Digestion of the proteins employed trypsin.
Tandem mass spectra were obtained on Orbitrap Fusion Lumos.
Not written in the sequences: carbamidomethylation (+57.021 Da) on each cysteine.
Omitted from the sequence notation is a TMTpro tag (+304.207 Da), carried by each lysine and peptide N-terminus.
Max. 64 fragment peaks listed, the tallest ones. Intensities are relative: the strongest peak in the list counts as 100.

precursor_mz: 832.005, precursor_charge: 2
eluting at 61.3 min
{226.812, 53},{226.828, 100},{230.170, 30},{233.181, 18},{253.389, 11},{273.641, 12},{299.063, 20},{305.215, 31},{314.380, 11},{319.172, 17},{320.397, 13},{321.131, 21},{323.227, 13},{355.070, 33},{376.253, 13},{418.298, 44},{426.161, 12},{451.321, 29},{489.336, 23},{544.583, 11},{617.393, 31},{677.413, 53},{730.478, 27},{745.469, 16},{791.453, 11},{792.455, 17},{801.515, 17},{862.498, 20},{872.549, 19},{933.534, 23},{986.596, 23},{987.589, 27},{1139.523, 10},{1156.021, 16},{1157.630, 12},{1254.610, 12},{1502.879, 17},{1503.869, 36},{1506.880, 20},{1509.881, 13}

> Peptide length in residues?
10 amino acid residues.

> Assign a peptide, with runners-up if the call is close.
LAQIAANPEK - 0.99

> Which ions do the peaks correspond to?
y3 677.413
b1 418.298
whole tag 305.215
b3 617.393
y1 451.321
b4 730.478
b7 986.596
y6 933.534
b2 489.336
y5 862.498
b6 872.549
b5 801.515
y4 791.453